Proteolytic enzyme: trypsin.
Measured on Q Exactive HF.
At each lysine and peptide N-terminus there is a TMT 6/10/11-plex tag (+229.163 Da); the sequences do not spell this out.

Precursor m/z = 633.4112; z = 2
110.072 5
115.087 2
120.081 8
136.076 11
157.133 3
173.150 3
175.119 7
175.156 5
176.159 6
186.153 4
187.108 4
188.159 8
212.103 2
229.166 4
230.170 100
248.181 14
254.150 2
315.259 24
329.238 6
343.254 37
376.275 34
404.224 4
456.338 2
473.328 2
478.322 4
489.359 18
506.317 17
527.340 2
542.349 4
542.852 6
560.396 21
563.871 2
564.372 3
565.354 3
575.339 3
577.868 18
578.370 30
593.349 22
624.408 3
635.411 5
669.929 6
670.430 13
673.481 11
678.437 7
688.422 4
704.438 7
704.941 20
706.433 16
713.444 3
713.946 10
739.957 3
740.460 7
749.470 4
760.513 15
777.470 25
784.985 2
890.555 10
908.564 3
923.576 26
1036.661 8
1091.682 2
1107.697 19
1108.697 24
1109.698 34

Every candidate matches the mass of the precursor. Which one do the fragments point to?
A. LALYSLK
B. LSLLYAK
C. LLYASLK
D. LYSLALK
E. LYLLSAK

D (LYSLALK). Matched ions (b and y): 6 for A, 4 for B, 7 for C, 12 for D and 6 for E.

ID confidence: very strong
Peak identities: imm Y (136.076), intact tag (230.170), a1 (315.259), b1 (343.254), y1 (376.275), a2 (478.322), y2 (489.359), b2 (506.317), y3 (560.396), a3 (565.354), b3-H2O (575.339), b3 (593.349), prec-H2O++ (624.408), y4 (673.481), a4 (678.437), b4-H2O (688.422), b4 (706.433), a5 (749.470), y5 (760.513), b5 (777.470), b6 (890.555), y6 (923.576)